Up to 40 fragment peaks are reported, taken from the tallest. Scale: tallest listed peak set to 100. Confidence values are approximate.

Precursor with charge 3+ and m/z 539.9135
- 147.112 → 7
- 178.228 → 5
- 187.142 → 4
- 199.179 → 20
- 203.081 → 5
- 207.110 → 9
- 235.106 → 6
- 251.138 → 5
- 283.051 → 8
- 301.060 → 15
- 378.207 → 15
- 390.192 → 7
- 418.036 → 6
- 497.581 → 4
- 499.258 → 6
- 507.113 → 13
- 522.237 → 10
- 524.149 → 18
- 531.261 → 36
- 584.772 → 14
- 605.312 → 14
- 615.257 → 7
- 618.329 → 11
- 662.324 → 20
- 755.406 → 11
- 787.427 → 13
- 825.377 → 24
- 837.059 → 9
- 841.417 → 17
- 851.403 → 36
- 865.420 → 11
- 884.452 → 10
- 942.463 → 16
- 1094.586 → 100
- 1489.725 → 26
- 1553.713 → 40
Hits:
  M[Oxidation]M[Oxidation]NDPLEHATGIEK (prob. 99%)
Elemental formula: C66H108N18O25S2; Calculated mass: 1616.7174 Da; Precursor error: +0.8 ppm; Explained intensity: 37%; Cleavages seen: 7 of 13; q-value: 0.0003; Organism: Drosophila melanogaster
Peak annotations: y1 = 147.112, y7^2+ = 378.207, b4-NH3 = 507.113, b4 = 524.149, y11^2+ = 605.312, b11^2+ = 615.257, y12^2+ = 662.324, y7 = 755.406, y8 = 884.452, y10 = 1094.586

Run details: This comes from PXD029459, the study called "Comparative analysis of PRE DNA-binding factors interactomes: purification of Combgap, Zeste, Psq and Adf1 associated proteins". The sample derives from Drosophila melanogaster. Sample conditions: strain: S2 cells; material: nuclear extract; extract: immunoprecipitation eluate. Enzyme used for proteolysis: trypsin. Acquisition was done on Orbitrap Fusion Lumos.